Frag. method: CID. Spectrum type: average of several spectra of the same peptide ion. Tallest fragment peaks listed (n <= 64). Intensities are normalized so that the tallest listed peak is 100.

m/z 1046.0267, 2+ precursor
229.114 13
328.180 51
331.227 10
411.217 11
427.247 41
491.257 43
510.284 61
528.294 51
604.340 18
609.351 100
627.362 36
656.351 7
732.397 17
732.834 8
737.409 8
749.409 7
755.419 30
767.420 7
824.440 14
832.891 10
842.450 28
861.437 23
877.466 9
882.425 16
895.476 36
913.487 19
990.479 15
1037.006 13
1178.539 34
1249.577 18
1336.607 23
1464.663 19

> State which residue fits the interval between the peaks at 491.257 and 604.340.
Delta = 113.083; match: leucine or isoleucine (L/I) (residue mass 113.084).

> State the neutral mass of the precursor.
2090.039 Da, from (m/z − 1.00728) × 2.

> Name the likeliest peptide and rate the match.
DLVVTVQSAMGEEQIC(cam)ALK
Chance of being right: 99%
Other contenders: none found

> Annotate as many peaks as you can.
229.114 (b2) | 328.180 (b3) | 331.227 (y3) | 427.247 (b4) | 491.257 (y4) | 510.284 (b5-H2O) | 528.294 (b5) | 604.340 (y5) | 609.351 (b6-H2O) | 627.362 (b6) | 732.397 (y6) | 732.834 (y13^2) | 737.409 (b7-H2O) | 755.419 (b7) | 824.440 (b8-H2O) | 832.891 (y15^2) | 842.450 (b8) | 861.437 (y7) | 882.425 (y16^2) | 895.476 (b9-H2O) | 913.487 (b9) | 990.479 (y8) | 1037.006 (p-H2O^2) | 1178.539 (y10) | 1249.577 (y11) | 1336.607 (y12) | 1464.663 (y13)

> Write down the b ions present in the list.
b2, b3, b4, b5, b6, b7, b8 and b9.

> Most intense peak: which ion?
m/z 609.351 corresponds to b6-H2O, i.e. the first 6 residues (DLVVTV), charge 1+ after loss of water.